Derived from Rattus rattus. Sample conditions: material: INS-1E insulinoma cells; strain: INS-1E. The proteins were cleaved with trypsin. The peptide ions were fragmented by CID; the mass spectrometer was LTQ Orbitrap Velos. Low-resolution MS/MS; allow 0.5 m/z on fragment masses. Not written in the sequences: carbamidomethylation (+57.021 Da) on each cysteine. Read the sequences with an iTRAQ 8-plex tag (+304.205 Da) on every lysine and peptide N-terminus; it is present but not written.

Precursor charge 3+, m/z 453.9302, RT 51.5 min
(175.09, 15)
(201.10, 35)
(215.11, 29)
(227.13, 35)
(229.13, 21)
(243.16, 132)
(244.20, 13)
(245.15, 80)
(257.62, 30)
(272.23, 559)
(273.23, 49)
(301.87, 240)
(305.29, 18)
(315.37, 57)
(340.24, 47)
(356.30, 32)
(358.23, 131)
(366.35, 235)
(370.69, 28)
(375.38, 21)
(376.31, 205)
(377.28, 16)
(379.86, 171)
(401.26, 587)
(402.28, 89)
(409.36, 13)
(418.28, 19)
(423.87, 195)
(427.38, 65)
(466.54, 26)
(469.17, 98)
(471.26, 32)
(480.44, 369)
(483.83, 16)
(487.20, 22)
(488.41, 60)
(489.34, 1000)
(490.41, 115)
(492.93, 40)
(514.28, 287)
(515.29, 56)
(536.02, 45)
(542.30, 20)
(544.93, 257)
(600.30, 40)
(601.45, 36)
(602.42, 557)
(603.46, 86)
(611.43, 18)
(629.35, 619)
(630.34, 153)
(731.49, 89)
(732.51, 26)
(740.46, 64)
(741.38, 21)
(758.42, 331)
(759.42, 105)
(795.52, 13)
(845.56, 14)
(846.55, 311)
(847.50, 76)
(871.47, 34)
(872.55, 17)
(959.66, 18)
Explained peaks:
| m/z | ion |
|---|---|
| 272.23 | y2 +PR |
| 401.26 | y3 +E |
| 201.10 | y3++ |
| 514.28 | y4 +L |
| 257.62 | y4++ |
| 629.35 | y5 +D |
| 315.37 | y5++ |
| 758.42 | y6 +E |
| 379.86 | y6++ |
| 871.47 | y7 +I |
| 492.93 | y8++ +I |
| 376.31 | b1 +A |
| 489.34 | b2 +I |
| 602.42 | b3 +I |
| 301.87 | b3++ |
| 731.49 | b4 +E |
| 366.35 | b4++ |
| 846.55 | b5 +D |
| 423.87 | b5++ |
| 959.66 | b6 +L |
| 480.44 | b6++ |
| 544.93 | b7++ +E |
| 370.69 | y6-H2O++ |
| 427.38 | y7-H2O++ |
| 536.02 | b7-H2O++ |
| 377.28 | b1 M+1 |
| 402.28 | y3 M+1 |
| 490.41 | b2 M+1 |
| 515.29 | y4 M+1 |
| 603.46 | b3 M+1 |
| 630.34 | y5 M+1 |
| 732.51 | b4 M+1 |
| 759.42 | y6 M+1 |
| 847.50 | b5 M+1 |
| 872.55 | y7 M+1 |
Match: AIIEDLEPR
Probability: 99%
PTMs: only the fixed ones
Elemental formula: C53[13C]7H102N15[15N]O19
Monoisotopic mass: 1358.7712 Da
Share of listed intensity explained: 86%
Backbone bonds with an ion: 7 of 8
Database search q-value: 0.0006
From protein: Protein Hook homolog 3 (Hook3, A0A8I5ZWS4)
Residues whose order the peaks leave open: P8-R9